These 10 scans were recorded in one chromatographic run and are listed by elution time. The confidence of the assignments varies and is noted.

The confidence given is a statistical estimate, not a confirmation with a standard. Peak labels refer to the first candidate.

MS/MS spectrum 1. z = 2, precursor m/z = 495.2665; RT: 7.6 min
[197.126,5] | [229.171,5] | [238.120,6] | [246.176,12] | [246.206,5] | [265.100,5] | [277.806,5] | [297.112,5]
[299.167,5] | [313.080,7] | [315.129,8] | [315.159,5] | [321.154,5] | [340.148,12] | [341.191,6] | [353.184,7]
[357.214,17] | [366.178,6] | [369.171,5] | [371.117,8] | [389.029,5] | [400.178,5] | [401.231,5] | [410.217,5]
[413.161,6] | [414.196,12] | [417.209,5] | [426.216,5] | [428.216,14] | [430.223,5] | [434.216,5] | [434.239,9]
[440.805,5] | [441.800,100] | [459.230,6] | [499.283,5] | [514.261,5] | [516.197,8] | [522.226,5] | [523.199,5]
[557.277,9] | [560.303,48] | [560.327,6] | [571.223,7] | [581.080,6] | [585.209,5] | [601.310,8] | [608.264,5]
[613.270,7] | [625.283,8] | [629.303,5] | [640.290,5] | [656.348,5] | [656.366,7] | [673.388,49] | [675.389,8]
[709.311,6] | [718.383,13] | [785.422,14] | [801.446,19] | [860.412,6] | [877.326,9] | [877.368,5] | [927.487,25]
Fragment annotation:
246.176,y2
315.129,internal-GQE
357.214,y3-H2O
401.231,y7 2+
414.196,internal-GQEV
428.216,internal-LGQE
430.223,b4
560.303,y5
656.366,y6-NH3
673.388,y6
801.446,y7
Hits: {"TSQLGQEVK": "60%", "something unlisted": "40%"}
Neutral mass: 988.518 Da

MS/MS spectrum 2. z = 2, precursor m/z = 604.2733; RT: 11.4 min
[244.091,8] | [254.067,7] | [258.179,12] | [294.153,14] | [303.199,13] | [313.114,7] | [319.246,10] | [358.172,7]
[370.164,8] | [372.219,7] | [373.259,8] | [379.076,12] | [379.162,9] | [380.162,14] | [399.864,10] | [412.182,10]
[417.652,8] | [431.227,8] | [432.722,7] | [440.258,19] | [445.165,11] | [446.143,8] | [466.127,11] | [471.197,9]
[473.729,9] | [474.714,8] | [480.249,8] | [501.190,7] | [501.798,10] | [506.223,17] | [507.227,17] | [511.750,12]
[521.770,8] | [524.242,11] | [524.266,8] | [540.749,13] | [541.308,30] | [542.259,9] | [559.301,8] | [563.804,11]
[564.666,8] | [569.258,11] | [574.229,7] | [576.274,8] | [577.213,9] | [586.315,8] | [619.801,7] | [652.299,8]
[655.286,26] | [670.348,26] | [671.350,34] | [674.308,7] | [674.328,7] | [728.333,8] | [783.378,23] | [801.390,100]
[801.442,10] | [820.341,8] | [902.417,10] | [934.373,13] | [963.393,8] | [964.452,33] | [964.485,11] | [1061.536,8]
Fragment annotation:
244.091,b3
294.153,internal-HGV
303.199,y3
440.258,y4
473.729,y8-H2O 2+
541.308,y5
670.348,y6
783.378,y7-H2O
801.390,y7
964.452,y8
Hits: {"AGDYMETHGVK": "98%"}
Molecular formula: C51H78N14O18S
Calculated mass: 1206.5339 Da
Bond coverage: 6 of 10
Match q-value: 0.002
Neutral mass: 1206.532 Da

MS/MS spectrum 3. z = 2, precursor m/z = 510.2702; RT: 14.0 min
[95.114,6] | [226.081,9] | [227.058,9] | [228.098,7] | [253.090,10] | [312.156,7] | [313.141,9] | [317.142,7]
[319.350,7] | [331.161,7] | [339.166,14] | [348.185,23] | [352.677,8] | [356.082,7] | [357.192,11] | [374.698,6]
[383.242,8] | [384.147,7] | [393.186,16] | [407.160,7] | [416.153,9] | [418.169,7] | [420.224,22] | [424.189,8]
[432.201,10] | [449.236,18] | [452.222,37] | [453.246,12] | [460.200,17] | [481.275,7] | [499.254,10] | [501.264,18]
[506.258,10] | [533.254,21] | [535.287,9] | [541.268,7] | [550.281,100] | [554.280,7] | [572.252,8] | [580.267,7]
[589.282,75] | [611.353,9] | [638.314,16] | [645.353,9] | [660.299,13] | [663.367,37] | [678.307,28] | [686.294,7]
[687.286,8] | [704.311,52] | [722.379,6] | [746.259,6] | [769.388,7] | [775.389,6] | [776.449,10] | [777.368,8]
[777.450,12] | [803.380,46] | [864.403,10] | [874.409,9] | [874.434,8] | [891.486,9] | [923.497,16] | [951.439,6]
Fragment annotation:
226.081,b2-H2O
331.161,y3-NH3
339.166,b3-H2O
348.185,y3
432.201,y4-NH3
449.236,y4
501.264,p-H2O 2+
533.254,y5-NH3
550.281,y5
554.280,b5-NH3
645.353,y6-H2O
663.367,y6
776.449,y7
891.486,y8
Hits: {"QDIITTNSK": "95%"}
Molecular formula: C42H74N12O17
Calculated mass: 1018.5295 Da
Bond coverage: 6 of 8
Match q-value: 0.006
Neutral mass: 1018.526 Da

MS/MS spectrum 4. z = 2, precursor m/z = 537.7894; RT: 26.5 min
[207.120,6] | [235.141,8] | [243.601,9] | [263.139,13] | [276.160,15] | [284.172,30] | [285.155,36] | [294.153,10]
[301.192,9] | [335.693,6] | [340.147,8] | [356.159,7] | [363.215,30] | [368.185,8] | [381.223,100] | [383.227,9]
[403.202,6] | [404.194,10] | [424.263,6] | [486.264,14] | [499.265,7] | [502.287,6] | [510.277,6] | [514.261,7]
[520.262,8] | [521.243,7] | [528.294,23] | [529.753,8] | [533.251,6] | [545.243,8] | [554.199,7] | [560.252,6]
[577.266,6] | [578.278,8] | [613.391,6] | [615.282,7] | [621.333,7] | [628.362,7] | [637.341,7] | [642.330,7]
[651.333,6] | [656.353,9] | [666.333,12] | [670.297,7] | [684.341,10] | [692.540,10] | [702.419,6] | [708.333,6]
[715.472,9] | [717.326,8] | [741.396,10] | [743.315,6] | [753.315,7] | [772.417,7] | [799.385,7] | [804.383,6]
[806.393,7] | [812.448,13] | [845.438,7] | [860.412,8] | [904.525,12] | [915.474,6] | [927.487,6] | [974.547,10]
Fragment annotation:
235.141,a2
263.139,b2
284.172,y2
285.155,internal-VAN
363.215,y3-H2O
381.223,y3
528.294,y4
741.396,y6
812.448,y7
Hits: {"YVANVFPHK": "85%", "something unlisted": "15%"}
Molecular formula: C52H75N13O12
Calculated mass: 1073.5658 Da
Bond coverage: 5 of 8
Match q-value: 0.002
Neutral mass: 1073.564 Da

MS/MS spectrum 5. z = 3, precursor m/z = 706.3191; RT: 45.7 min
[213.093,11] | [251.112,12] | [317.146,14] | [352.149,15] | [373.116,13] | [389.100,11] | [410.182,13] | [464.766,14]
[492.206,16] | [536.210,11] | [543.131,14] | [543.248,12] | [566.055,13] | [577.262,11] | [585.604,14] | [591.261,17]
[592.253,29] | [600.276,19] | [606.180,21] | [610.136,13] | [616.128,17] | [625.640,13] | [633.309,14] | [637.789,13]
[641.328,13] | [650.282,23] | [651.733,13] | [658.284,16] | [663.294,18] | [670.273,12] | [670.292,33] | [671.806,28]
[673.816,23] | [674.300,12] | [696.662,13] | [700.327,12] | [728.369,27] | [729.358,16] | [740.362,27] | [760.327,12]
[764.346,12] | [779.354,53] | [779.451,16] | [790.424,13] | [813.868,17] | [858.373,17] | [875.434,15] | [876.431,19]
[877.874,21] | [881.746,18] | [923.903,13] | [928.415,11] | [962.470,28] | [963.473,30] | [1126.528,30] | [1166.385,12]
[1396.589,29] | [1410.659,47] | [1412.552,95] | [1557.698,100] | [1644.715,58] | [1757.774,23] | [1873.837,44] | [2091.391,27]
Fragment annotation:
317.146,internal-TQS
728.369,y6
779.354,y13 2+
813.868,y14-H2O 2+
875.434,y7
928.415,y16-H2O 2+
962.470,y8
963.473,y8 13C
1557.698,y13
1644.715,y14
1873.837,y16
Hits: {"GWTQSPDGYYSFSTQHQK": "90%"}
Molecular formula: C95H129N25O31
Calculated mass: 2115.9286 Da
Bond coverage: 6 of 17
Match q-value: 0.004
Neutral mass: 2115.935 Da

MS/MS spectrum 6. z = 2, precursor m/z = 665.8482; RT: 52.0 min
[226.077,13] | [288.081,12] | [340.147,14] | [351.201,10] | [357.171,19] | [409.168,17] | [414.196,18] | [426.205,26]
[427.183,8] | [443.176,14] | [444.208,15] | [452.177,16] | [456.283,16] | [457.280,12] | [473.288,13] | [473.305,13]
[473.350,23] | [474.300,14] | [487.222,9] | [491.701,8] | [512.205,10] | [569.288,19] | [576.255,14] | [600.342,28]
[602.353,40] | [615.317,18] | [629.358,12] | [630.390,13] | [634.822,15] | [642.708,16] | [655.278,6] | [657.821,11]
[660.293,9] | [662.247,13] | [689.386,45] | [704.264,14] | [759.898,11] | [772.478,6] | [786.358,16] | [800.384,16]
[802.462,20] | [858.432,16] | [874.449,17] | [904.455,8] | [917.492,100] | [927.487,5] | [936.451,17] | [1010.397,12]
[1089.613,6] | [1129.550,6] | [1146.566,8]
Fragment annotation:
414.196,b4
444.208,internal-QDIS
456.283,y4-NH3
473.305,y4
512.205,b5-NH3
602.353,y5
689.386,y6
802.462,y7
917.492,y8
Hits: {"GDIQDISELNVK": "90%"}
Molecular formula: C56H95N15O22
Calculated mass: 1329.6776 Da
Bond coverage: 5 of 11
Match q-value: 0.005
Protein: Glutamine amidotransferase-like class 1 domain-containing protein 3A, mitochondrial (zgc:162944, A0A8C2C833)
Position in protein: 74-85
Neutral mass: 1329.682 Da

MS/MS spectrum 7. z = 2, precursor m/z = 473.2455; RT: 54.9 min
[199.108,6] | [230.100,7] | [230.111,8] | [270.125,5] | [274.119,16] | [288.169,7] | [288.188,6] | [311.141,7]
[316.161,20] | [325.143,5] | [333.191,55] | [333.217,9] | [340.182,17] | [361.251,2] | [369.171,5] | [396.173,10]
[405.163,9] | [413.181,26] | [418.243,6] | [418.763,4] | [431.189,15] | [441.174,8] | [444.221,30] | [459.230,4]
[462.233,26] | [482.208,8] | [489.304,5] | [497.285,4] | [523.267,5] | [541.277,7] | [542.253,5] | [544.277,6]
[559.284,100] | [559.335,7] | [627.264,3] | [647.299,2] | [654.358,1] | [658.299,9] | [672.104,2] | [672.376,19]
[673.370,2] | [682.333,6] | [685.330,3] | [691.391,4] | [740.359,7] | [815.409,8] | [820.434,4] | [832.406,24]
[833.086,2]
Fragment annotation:
274.119,b2
316.161,y2-NH3
333.191,y2
413.181,internal-PEW
444.221,y3-H2O
462.233,y3
541.277,y4-H2O
542.253,y4-NH3
559.284,y4
654.358,y5-H2O
672.376,y5
832.406,y6
Hits: {"IC[Carbamidomethyl]LPEWK": "95%"}
Molecular formula: C44H68N10O11S
Calculated mass: 944.4790 Da
Bond coverage: 5 of 6
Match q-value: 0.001
Protein: Delta-like protein (LOC109102056, A0A9Q9VG47)
Position in protein: 192-198
Neutral mass: 944.476 Da

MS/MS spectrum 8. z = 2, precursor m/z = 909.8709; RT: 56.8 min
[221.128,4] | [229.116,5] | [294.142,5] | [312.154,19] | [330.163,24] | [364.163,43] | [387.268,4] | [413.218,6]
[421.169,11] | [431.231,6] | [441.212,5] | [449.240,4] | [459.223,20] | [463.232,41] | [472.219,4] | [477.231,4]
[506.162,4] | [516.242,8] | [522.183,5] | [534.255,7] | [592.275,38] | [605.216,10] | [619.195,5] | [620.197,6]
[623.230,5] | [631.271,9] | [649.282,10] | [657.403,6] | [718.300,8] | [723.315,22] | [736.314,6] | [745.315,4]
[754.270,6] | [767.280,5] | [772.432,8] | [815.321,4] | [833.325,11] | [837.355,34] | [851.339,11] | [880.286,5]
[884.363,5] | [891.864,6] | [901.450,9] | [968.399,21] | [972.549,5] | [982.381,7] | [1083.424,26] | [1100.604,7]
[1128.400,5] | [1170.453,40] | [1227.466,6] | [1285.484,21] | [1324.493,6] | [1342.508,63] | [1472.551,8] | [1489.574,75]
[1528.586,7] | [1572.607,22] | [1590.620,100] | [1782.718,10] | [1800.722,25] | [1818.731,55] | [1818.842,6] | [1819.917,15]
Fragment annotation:
229.116,b2
312.154,b3-H2O
330.163,b3
364.163,y3
421.169,internal-TFGD
449.240,a4
459.223,b4-H2O
463.232,y4
477.231,b4
516.242,b5-H2O
534.255,b5
592.275,y5
631.271,b6-H2O
649.282,b6
718.300,b7-H2O
723.315,y6
736.314,b7
833.325,b8-H2O
837.355,y7
851.339,b8
968.399,y8
982.381,b9
1083.424,y9
1170.453,y10
1227.466,b11
1285.484,y11
1324.493,y12-H2O
1342.508,y12
1472.551,y13-NH3
1489.574,y13
1572.607,y14-H2O
1590.620,y14
1818.731,p
Hits: {"EVTFGDSDMNMEVC[Carbamidomethyl]GK": "99%"}
Molecular formula: C73H115N19O29S3
Calculated mass: 1817.7270 Da
Bond coverage: 12 of 15
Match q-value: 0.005
Neutral mass: 1817.727 Da
Apparently also in the isolation window: VFTENEQSLDGNVIVR [z=2] - y3 387.268, y6 657.403, y7 772.432, y9 972.549, y10 1100.604

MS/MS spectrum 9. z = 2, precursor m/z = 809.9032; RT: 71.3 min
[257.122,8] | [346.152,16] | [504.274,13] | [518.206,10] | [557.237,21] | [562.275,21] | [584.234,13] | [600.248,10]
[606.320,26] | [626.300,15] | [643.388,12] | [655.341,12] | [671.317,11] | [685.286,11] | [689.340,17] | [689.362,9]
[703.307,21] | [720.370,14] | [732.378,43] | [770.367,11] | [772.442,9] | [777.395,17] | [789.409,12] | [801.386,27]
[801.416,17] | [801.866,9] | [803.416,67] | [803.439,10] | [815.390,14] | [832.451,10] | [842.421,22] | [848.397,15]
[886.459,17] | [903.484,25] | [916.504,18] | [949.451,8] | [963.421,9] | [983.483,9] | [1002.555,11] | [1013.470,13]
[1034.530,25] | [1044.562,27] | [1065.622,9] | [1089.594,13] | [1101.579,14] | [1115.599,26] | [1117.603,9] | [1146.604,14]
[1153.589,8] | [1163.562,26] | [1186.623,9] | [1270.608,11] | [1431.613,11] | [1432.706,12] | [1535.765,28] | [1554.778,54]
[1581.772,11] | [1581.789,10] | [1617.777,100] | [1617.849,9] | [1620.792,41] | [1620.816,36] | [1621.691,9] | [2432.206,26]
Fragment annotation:
557.237,b6-H2O
562.275,y4
703.307,b7
732.378,y6
801.386,p-NH3 2+
803.416,y7
916.504,y8
1044.562,y9
1115.599,y10
1186.623,y11
1432.706,y13
Hits: {"SVMDAAQIAGLNC[Carbamidomethyl]LR": "99%"}
Molecular formula: C66H115N21O22S2
Calculated mass: 1617.7967 Da
Bond coverage: 8 of 14
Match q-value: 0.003
Neutral mass: 1617.792 Da

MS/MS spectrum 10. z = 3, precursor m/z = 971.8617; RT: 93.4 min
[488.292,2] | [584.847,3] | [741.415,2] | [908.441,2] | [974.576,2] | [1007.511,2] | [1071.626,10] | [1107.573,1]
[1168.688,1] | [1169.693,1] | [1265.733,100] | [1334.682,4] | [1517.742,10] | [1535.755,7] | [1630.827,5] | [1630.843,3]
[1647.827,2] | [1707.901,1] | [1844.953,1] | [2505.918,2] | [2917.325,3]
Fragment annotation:
584.847,y12 2+
908.441,b9
974.576,y10
1007.511,b10
1071.626,y11
1168.688,y12
1169.693,y12 13C
1265.733,y13
1334.682,b13
1517.742,b15-H2O
1535.755,b15
1630.827,b16-H2O
Hits: {"YSGTSVEALVVEVNSIPPPPPVAAPGPLR": "85%", "something unlisted": "15%"}
Molecular formula: C133H213N33O40
Calculated mass: 2912.5648 Da
Bond coverage: 8 of 28
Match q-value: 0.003
Neutral mass: 2912.563 Da

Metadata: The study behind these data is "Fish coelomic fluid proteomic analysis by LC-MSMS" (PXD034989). Digestion enzyme: trypsin. The instrument used was timsTOF Pro.